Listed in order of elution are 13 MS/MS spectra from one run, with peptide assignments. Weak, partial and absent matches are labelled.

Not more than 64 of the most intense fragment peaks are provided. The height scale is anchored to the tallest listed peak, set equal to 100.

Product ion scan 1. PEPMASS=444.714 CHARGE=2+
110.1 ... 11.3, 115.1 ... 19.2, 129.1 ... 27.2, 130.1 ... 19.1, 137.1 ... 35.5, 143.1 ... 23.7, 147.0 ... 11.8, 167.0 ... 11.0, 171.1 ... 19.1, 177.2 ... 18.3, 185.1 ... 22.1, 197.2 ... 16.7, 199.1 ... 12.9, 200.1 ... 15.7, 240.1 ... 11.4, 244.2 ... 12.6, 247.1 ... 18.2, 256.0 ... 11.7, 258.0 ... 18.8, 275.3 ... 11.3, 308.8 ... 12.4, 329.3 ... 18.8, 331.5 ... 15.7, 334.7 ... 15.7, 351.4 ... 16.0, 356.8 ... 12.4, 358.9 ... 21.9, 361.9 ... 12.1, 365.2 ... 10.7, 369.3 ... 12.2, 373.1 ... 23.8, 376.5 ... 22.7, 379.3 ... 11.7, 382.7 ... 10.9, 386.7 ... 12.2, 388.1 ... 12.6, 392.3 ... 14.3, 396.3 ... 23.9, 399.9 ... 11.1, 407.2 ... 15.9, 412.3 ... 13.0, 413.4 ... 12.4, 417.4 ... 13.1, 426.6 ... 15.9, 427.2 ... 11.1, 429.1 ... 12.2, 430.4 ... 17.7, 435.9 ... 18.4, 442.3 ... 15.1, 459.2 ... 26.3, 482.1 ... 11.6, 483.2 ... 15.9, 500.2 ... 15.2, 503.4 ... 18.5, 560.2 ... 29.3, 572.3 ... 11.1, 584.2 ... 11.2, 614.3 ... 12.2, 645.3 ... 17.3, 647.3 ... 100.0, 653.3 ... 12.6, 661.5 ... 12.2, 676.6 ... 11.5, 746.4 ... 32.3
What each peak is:
185.1: y1
459.2: y3
560.2: y4
647.3: y5
746.4: y6
143.1: b2
412.3: b5-H2O
115.1: a2
435.9: precursor-H2O^2
Hits:
* AAVSTNC[+57.0215]R[+10.0083] (confidence 0.98)
Neutral mass: 887.413 Da | Order not fixed by the main ion series: N6-C7

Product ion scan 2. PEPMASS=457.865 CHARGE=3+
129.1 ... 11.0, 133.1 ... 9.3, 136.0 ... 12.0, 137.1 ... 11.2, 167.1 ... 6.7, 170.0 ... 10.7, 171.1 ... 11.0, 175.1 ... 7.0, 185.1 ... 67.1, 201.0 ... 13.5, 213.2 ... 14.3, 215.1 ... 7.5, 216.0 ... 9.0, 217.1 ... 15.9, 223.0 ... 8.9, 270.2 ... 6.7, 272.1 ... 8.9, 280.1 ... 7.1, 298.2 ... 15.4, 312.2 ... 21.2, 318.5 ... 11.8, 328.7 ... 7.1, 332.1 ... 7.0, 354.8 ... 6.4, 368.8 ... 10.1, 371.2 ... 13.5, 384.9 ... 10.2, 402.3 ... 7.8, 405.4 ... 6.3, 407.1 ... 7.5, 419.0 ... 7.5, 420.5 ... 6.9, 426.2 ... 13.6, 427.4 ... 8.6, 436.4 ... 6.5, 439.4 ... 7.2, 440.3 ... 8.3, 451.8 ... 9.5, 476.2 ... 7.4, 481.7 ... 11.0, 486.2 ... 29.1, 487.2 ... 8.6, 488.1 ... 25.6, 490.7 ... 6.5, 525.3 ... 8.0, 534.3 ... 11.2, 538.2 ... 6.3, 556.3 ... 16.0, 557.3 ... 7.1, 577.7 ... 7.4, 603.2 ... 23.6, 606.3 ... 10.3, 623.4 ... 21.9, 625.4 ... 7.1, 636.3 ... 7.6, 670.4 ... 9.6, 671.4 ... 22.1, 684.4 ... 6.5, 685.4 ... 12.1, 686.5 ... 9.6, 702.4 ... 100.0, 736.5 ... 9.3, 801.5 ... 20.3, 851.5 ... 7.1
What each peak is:
185.1: y1
371.2: y3
486.2: y4
623.4: y5
312.2: y5^2
736.5: y6
368.8: y6^2
851.5: y7
426.2: y7^2
490.7: y8^2
534.3: y9^2
577.7: y10^2
636.3: b6
318.5: b6^2
167.1: y1-H2O
133.1: a1
606.3: y11^2 or y5-NH3
487.2: y4 M+1
Hits:
* C[+57.0215]GSSEDLHDSVR[+10.0083] (confidence 0.99)
Neutral mass: 1370.573 Da | Order not fixed by the main ion series: C1-G2, S10-V11

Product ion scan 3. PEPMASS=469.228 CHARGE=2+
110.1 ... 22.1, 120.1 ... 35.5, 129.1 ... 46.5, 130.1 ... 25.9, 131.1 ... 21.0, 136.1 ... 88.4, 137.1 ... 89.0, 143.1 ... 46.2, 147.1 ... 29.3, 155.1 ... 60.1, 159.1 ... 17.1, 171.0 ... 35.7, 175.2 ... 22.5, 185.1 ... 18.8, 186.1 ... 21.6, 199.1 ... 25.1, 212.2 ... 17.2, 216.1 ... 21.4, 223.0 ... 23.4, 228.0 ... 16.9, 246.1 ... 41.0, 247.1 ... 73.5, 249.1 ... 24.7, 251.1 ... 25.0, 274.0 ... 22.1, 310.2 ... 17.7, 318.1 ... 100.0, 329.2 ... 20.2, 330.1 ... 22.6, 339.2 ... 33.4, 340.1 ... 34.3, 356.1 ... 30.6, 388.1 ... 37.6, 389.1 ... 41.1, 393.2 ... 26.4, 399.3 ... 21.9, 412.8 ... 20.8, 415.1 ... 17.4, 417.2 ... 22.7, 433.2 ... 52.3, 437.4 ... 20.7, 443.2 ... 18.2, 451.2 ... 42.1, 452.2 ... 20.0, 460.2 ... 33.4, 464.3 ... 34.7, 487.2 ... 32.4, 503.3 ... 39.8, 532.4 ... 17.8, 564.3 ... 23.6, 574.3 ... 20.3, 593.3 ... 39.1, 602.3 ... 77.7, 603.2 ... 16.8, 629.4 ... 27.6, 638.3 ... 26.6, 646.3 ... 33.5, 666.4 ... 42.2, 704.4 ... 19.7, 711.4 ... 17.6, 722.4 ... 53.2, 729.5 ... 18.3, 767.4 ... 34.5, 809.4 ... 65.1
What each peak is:
155.1: y1
318.1: y2
433.2: y3
532.4: y4
646.3: y5
809.4: y6
137.1: y1-H2O
274.0: b2-H2O
388.1: b3-H2O
487.2: b4-H2O
460.2: precursor-H2O^2
136.1: imm Y
Hits:
* QYNVDYK[+8.0142] (confidence 0.99)
Neutral mass: 936.441 Da | Order not fixed by the main ion series: none

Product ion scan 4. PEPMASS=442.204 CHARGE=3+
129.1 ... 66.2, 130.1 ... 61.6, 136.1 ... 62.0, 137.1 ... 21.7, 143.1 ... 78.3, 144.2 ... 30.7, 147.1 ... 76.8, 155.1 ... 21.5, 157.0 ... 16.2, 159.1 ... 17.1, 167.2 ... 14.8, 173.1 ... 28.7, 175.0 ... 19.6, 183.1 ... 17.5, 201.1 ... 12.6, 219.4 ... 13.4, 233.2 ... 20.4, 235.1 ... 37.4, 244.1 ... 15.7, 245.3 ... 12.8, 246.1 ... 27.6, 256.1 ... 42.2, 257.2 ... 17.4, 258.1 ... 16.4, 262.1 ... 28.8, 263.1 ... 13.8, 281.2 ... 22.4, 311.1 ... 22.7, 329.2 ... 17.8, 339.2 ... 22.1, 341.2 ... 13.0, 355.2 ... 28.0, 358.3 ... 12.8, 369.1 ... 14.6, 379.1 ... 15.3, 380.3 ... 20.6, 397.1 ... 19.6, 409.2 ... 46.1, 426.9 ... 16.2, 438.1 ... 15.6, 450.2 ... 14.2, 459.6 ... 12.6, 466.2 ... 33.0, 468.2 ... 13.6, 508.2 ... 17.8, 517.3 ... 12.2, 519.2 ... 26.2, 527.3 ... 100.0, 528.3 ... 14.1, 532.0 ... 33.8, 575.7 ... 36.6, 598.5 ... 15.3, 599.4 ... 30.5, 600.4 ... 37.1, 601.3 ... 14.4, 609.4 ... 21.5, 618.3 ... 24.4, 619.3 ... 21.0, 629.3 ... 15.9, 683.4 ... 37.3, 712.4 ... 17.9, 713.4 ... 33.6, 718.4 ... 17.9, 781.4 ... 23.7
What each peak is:
532.0: y10^2
575.7: y11^2
175.0: b2
262.1: b3
713.4: b8
527.3: b11^2
167.2: y1-H2O
508.2: y4-NH3
157.0: b2-H2O
244.1: b3-H2O
147.1: a2
136.1: imm Y
Hits:
* SSSYSGSGSSR[+10.0083]SR[+10.0083] (confidence 0.98)
Neutral mass: 1323.590 Da | Order not fixed by the main ion series: Y4-G8, S9-R11, S12-R13

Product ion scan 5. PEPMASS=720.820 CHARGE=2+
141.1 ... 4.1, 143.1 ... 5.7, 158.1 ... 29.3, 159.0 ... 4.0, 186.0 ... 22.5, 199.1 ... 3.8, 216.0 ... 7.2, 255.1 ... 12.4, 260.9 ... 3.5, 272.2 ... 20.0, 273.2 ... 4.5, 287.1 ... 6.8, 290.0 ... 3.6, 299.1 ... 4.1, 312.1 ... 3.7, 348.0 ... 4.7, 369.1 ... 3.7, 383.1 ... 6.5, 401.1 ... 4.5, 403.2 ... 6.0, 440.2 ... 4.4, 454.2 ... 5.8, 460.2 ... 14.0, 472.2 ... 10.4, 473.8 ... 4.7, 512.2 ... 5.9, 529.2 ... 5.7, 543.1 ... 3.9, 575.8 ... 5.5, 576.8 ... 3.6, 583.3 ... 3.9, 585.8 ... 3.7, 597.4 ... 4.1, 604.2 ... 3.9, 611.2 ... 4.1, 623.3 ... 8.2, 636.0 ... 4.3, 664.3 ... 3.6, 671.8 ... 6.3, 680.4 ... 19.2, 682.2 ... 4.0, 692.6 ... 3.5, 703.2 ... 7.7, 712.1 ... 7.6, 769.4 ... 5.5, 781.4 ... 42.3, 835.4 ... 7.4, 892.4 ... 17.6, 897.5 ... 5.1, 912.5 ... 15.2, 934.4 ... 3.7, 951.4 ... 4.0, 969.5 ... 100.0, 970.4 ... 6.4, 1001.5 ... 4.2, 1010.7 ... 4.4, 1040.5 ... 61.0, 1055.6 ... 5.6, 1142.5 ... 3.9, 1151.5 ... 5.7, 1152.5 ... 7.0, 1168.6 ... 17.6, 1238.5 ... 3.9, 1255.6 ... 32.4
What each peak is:
272.2: y2
403.2: y3
460.2: y4
623.3: y5
680.4: y6
781.4: y7
912.5: y8
969.5: y9
1040.5: y10
1168.6: y11
1255.6: y12
186.0: b2
273.2: b3
401.1: b4
472.2: b5
529.2: b6
951.4: y9-H2O
255.1: b3-H2O
383.1: b4-H2O
454.2: b5-H2O
512.2: b6-NH3
1152.5: b12-NH3
158.1: a2 or y1-NH3
970.4: y9 M+1
Hits:
* [+57.0215]-GASQAGMTGYGMPR (confidence 0.65)
* something unlisted (confidence 0.35)
Neutral mass: 1439.625 Da

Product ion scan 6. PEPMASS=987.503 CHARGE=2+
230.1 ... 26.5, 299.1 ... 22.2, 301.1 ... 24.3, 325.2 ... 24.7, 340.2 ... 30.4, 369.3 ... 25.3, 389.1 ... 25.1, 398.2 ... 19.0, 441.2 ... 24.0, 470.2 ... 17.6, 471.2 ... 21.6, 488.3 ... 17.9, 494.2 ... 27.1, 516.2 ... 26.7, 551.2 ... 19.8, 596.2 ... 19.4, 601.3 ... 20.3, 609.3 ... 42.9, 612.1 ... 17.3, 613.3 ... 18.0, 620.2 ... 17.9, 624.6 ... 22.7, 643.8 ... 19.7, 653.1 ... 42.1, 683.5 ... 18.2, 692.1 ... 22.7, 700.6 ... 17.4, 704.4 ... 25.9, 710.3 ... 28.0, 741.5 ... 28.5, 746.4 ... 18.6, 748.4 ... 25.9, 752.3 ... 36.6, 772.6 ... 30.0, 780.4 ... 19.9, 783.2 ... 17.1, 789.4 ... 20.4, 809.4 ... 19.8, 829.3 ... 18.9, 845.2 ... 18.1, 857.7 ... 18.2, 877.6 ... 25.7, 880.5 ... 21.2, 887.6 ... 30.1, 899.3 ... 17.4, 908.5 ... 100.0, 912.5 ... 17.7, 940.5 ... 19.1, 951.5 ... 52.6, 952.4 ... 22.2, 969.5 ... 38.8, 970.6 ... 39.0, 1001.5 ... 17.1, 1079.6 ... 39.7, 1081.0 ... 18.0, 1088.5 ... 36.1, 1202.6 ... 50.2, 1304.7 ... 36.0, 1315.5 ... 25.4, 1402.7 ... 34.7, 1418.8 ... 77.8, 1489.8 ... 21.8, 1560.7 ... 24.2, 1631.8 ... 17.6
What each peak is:
752.3: y8
809.4: y9
880.5: y10
951.5: y11
1079.6: y13
1304.7: y16
653.1: y16^2
1418.8: y18
1489.8: y19
908.5: y23^2
613.3: b8
643.8: y16-H2O^2
299.1: a4
Hits:
* ASPAGTAGGPGAGAAAGGTGPLAAR[+10.0083] (confidence 0.90)
Neutral mass: 1972.991 Da | Order not fixed by the main ion series: A1-S2, P3-T6, P10-A12, G13-A14, G18-R25

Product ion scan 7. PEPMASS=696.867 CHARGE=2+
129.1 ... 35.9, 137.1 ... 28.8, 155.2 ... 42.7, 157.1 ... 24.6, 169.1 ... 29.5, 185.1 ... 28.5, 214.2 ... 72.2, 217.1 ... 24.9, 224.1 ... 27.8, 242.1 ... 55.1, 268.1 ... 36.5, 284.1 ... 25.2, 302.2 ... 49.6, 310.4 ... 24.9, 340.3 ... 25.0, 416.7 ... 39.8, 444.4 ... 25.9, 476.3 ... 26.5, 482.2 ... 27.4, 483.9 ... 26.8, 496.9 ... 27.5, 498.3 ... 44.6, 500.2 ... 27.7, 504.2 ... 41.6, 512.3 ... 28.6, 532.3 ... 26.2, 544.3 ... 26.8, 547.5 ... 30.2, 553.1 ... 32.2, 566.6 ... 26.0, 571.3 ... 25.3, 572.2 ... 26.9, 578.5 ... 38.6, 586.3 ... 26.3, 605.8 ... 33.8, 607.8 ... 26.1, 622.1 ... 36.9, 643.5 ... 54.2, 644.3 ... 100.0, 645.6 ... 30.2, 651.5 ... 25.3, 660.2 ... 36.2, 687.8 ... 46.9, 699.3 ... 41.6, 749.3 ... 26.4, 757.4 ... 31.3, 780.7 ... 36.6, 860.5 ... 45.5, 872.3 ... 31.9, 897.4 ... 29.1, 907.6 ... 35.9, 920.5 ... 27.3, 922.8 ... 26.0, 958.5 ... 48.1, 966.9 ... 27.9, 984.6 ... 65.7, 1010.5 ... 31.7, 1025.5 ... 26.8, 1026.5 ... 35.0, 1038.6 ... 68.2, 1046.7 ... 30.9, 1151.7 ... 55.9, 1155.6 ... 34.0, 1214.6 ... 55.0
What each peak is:
155.2: y1
907.6: y9
1038.6: y10
1151.7: y11
242.1: b2
644.3: b6
137.1: y1-H2O
224.1: b2-H2O
214.2: a2
687.8: precursor-H2O^2
Hits:
* QILMASGSTTFTK[+8.0142] (confidence 0.95)
Neutral mass: 1391.719 Da | Order not fixed by the main ion series: Q1-I2, A5-S6, G7-T12

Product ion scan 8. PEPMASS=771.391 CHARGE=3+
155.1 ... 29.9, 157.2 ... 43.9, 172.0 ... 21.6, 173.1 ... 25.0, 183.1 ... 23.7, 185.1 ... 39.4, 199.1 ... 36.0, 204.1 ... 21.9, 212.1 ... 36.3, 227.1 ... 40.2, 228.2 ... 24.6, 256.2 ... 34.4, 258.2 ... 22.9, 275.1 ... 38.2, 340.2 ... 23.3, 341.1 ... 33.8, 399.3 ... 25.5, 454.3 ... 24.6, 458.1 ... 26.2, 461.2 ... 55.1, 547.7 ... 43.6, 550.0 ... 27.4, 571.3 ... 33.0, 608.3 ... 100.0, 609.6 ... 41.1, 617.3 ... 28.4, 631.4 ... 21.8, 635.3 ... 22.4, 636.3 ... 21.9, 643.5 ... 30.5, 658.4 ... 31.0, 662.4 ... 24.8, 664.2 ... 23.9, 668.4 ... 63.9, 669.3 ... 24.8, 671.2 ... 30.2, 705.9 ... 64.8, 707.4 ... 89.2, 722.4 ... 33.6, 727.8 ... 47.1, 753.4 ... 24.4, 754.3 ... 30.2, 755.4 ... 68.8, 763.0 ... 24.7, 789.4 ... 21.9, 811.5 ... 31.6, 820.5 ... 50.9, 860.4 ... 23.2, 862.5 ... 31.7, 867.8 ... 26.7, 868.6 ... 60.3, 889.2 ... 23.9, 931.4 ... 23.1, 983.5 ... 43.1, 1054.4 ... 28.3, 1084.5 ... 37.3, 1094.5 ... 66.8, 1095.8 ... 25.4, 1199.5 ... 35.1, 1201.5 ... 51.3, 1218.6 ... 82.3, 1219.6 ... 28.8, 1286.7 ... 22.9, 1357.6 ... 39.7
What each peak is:
185.1: y1
157.2: y2^2
571.3: y4
668.4: y5
755.4: y6
868.6: y7
1094.5: y9
258.2: b3
1218.6: b12
658.4: b13^2
669.3: y5 M+1
1219.6: b12 M+1
Hits:
* GEAVLR[+10.0083]PGLDAEPELSPEEQR[+10.0083] (confidence 0.99)
Neutral mass: 2311.151 Da | Order not fixed by the main ion series: G1-A3, V4-E12

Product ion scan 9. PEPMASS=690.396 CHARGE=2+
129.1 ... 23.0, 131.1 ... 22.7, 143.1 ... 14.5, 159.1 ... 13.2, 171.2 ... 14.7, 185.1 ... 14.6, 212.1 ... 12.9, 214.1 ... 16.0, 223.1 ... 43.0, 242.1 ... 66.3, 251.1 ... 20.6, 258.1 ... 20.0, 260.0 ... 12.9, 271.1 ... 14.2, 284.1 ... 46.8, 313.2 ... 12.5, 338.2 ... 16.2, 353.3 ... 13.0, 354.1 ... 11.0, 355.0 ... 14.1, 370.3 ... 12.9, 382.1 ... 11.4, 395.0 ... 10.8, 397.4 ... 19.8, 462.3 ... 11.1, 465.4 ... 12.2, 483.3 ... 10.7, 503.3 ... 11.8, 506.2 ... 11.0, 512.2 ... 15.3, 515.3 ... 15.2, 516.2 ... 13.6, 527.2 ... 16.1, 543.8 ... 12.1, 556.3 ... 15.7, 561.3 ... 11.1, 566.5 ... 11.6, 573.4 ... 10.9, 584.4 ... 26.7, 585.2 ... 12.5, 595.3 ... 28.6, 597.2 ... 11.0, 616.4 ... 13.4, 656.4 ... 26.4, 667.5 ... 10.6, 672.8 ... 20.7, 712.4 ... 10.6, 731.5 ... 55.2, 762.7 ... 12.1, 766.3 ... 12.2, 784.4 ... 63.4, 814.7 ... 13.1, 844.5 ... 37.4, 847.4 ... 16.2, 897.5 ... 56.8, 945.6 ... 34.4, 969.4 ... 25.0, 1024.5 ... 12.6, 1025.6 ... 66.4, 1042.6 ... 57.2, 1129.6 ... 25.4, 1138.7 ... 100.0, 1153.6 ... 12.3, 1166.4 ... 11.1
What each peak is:
185.1: y1
313.2: y2
527.2: y4
656.4: y5
784.4: y6
897.5: y7
1025.6: y8
1138.7: y9
242.1: b2
483.3: b4
338.2: b3-NH3
465.4: b4-H2O
Hits:
* IQLQIQETLQR[+10.0083] (confidence 0.99)
Neutral mass: 1378.777 Da | Order not fixed by the main ion series: I1-Q2, T8-L9

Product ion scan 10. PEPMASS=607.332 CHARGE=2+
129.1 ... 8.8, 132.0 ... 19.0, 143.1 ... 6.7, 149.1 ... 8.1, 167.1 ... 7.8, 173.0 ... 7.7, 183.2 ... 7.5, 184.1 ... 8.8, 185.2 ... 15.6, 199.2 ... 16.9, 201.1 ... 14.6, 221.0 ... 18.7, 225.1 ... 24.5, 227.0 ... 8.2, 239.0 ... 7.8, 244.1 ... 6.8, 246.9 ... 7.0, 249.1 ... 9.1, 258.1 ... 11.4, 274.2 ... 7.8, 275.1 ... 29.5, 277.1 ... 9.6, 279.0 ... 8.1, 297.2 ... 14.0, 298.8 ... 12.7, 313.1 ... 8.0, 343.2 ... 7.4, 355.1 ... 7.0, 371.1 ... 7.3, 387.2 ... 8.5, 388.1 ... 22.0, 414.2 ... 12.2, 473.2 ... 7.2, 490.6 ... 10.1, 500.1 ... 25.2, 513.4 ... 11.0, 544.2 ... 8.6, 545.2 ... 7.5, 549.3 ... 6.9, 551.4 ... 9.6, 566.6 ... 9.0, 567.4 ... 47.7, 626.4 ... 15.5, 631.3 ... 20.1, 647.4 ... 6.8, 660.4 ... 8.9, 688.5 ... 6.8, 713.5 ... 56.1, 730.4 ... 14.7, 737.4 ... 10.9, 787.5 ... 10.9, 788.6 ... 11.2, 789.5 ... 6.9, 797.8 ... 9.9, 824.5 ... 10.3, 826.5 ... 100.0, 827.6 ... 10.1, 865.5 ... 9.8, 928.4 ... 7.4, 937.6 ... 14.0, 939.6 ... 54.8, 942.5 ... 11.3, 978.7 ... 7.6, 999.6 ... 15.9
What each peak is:
185.2: y1
313.1: y2
414.2: y3
513.4: y4
626.4: y5
713.5: y6
826.5: y7
939.6: y8
275.1: b2
388.1: b3
167.1: y1-H2O
258.1: b2-NH3
371.1: b3-NH3
473.2: a4
827.6: y7 M+1
Hits:
* NC[+57.0215]IISLVTQR[+10.0083] (confidence 0.99)
Neutral mass: 1212.649 Da | Order not fixed by the main ion series: N1-C2

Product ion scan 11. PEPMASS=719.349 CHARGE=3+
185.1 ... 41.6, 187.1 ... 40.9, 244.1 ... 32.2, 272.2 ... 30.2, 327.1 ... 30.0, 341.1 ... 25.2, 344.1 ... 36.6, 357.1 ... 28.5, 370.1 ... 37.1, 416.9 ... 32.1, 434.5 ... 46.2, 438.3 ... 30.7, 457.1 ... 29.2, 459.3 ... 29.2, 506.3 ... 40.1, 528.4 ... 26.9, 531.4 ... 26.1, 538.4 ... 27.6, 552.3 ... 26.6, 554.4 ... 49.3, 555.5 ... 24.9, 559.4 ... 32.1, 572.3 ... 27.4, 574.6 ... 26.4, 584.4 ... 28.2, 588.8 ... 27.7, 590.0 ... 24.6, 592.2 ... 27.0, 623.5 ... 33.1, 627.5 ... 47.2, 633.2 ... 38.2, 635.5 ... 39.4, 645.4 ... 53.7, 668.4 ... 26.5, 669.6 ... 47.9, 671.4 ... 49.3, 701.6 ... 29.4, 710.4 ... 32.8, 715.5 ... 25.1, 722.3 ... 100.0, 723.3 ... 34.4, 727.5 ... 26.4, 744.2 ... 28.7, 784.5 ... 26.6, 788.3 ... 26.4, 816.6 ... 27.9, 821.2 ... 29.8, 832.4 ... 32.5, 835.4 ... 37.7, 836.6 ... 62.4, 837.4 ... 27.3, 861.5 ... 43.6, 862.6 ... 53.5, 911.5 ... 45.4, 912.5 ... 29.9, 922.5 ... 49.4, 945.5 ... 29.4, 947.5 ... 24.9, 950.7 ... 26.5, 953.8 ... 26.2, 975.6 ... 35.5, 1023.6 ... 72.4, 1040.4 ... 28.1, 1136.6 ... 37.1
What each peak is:
185.1: y1
272.2: y2
506.3: y4
635.5: y5
722.3: y6
922.5: y8
1023.6: y9
1136.6: y10
633.2: y11^2
835.4: b8 or y7
723.3: y6 M+1
Hits:
* YESSALPSGQLTSLSEYASR[+10.0083] (confidence 0.99)
Neutral mass: 2155.025 Da | Order not fixed by the main ion series: Y1-G9, S13-L14, Y17-A18

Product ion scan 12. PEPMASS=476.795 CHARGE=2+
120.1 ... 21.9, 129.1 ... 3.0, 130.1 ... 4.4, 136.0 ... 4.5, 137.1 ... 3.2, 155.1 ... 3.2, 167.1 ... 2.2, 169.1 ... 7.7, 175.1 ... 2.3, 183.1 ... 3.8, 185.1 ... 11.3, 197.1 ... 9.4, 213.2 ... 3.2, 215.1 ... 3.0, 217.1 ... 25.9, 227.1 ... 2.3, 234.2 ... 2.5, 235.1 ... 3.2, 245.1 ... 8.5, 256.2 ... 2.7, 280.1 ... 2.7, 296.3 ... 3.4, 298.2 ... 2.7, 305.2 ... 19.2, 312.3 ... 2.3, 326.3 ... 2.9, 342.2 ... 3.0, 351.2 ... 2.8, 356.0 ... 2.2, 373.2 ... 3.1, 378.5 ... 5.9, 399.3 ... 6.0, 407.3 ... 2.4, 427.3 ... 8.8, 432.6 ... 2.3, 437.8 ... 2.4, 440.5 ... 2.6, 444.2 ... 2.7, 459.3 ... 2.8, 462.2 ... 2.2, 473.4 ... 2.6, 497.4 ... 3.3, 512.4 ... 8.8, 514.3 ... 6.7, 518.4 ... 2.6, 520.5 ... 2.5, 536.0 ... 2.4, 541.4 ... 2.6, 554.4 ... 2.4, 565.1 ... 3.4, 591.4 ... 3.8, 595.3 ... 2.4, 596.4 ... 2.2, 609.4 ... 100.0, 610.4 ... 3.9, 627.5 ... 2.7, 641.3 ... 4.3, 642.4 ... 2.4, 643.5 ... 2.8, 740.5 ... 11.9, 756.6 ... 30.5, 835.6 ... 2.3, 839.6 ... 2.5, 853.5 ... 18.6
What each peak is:
185.1: y1
298.2: y2
399.3: y3
512.4: y4
609.4: y5
305.2: y5^2
756.6: y6
853.5: y7
427.3: y7^2
197.1: b2
554.4: b5
167.1: y1-H2O
591.4: y5-H2O
326.3: b3-H2O
169.1: a2
740.5: a7
120.1: imm F
610.4: y5 M+1
Hits:
* VPFPLTLR[+10.0083] (confidence 0.99)
Neutral mass: 951.575 Da | Order not fixed by the main ion series: none

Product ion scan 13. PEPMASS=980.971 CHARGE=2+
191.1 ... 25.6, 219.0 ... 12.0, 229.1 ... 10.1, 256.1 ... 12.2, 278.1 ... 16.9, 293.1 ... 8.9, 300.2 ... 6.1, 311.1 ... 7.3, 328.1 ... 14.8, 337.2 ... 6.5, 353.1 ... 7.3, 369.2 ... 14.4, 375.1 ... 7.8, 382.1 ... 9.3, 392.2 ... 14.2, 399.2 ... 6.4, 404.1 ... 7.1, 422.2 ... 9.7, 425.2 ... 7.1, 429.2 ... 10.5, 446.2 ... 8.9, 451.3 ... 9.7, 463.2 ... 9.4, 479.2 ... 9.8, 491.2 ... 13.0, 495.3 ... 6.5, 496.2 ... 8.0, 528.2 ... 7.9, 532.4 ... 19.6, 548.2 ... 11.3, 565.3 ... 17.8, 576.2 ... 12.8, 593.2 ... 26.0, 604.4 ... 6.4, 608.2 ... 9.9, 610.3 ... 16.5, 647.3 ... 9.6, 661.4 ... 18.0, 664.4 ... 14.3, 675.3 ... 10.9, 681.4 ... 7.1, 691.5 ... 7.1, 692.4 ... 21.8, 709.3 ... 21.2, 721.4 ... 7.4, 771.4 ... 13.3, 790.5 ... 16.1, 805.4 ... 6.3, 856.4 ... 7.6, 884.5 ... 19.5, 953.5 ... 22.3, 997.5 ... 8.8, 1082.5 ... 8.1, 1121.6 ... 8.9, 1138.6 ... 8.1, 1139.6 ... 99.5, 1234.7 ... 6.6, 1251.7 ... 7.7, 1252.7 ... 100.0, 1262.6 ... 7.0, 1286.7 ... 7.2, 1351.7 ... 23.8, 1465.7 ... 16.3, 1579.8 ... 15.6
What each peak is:
256.1: y2
369.2: y3
532.4: y4
661.4: y5
790.5: y6
953.5: y7
1082.5: y8
1139.6: y9
1252.7: y10
1351.7: y11
1465.7: y12
1579.8: y13
219.0: b2
382.1: b3
496.2: b4
610.3: b5
709.3: b6
1121.6: y9-H2O
1234.7: y10-H2O
479.2: b4-NH3
593.2: b5-NH3
691.5: b6-H2O
692.4: b6-NH3
805.4: b7-NH3
191.1: a2
681.4: a6
Hits:
* AFYNNVLGEYEEYITK[+8.0142] (confidence 0.99)
Neutral mass: 1959.927 Da | Order not fixed by the main ion series: A1-F2, T15-K16

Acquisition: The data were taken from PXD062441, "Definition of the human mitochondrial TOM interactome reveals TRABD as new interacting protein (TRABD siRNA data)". Sampled organism(s): Homo sapiens. The sample: strain: HEK293 Flp-In T-REx; material: whole cell lysate; medium: SILAC DMEM high glucose with 10% dialyzed FBS; time: 72 h after siRNA transfection; silac mix: TRABD siRNA versus non-targeting siRNA. The enzyme used for digestion was trypsin. Instrument used: Orbitrap Ascend. Fragmentation used: HCD. Fragment m/z values are accurate only to about 0.5.